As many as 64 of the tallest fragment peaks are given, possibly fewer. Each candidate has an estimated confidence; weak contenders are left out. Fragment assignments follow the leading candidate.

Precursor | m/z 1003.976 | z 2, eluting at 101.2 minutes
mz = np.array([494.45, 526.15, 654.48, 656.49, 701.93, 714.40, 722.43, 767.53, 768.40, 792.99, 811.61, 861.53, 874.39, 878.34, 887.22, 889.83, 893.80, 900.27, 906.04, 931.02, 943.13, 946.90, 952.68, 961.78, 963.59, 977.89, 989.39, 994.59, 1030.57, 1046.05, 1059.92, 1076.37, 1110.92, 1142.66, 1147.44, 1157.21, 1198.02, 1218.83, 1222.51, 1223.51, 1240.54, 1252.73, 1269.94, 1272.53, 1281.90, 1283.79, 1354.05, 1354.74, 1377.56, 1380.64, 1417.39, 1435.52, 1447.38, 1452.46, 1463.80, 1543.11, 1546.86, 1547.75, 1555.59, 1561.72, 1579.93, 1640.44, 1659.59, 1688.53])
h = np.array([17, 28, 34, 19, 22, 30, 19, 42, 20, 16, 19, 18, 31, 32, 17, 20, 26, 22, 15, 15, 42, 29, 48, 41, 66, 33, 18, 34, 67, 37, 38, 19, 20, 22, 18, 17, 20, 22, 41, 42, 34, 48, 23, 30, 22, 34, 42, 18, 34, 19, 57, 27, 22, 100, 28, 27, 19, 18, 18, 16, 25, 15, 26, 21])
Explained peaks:
654.48 y5
767.53 y6 +L
994.59 y8 +NI
1546.86 y12
1240.54 b10
1452.46 b12 +LV
1222.51 b10-H2O
1435.52 b12-NH3
768.40 y6 isotope
1547.75 y12 isotope
Possible identities:
  ETTEEMEYNILVNFFK [0.90]
PTMs: none
Chemical formula: C91H135N19O30S
Monoisotopic mass: 2005.9343 Da
Backbone bonds with an ion: 5 of 15
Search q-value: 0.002
Source protein: NEDD4-binding protein 1 (N4BP1, O75113)
Protein positions: 340-355
Organism: Homo sapiens
Observed mass: 2005.937 Da
Order taken from the database: E1-E4, E5-Y8, N9-I10, N13-K16

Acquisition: Material from Homo sapiens was analysed. The sample: strain: RERF-LC-KJ; material: cells; health: lung adenocarcinoma. enzyme=trypsin. MS/MS on LTQ Orbitrap, fragmentation by CID. The fragment scans are low resolution (about ±0.5 m/z).